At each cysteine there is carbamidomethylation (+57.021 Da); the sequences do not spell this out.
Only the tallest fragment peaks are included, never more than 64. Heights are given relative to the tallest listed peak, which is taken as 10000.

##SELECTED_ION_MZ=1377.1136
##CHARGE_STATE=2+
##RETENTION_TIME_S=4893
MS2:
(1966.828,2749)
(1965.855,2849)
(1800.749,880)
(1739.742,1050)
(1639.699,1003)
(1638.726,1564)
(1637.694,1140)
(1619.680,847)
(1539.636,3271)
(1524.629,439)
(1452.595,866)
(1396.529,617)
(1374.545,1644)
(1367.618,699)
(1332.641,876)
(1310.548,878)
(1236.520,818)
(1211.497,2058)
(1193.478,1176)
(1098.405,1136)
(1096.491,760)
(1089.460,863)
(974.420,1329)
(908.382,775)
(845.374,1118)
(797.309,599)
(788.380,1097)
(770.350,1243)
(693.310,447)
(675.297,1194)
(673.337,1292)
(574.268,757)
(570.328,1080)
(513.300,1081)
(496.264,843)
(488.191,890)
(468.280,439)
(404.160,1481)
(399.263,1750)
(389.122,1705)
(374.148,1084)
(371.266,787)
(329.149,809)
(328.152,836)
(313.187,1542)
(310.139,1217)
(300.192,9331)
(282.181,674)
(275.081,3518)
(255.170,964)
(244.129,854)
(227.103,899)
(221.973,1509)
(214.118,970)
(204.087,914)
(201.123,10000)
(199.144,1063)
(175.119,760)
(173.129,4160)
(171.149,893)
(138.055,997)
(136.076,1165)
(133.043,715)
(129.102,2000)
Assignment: TVVVNCNPETVSTDFDECDKLYF as its M+1 isotope [good]
Molecular formula: C119H178N28O43S2; Theoretical neutral mass: 2751.2044 Da; Cleavages seen: 16 of 22; Protein: Carbamoyl-phosphate synthase [ammonia], mitochondrial (CPS1, P31327); Neutral mass: 2752.213 Da (M+1 peak); Stretches of unproven order: T1-V2, P8-E9, T13-D14, C18-D19, K20-L21, Y22-F23
Fragment annotation:
y2: 329.149
y4: 570.328
y6: 845.374
y7: 974.420
y8: 1089.460
y9: 1236.520
y11: 1452.595
y12: 1539.636
y13: 1638.726
y14: 1739.742
y16: 1965.855
b2: 201.123
b3: 300.192
b4: 399.263
b5: 513.300
b6: 673.337
b3-H2O: 282.181
b7-NH3: 770.350
b10-H2O: 1096.491
a2: 173.129
a4: 371.266
precursor-H2O++: 1367.618
internal-VV-CO: 171.149
internal-VV: 199.144
internal-VN: 214.118
internal-PE: 227.103
internal-DK: 244.129
internal-NC: 275.081
internal-PET-H2O: 310.139
internal-VVN: 313.187
internal-PET: 328.152
internal-VNC: 374.148
internal-NCN: 389.122
internal-CDK: 404.160
internal-VNCN: 488.191
imm(C(cam)): 133.043
imm(Y): 136.076

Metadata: organism=Homo sapiens. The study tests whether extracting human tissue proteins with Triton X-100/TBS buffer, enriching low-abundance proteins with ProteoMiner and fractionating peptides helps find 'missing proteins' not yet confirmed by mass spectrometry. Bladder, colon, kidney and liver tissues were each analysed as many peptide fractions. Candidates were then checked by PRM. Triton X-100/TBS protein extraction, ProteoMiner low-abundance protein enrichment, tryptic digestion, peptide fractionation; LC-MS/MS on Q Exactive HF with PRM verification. The sample: material: liver tissue; method: LC-MS/MS, Q Exactive HF. Note that fragmentation was by HCD.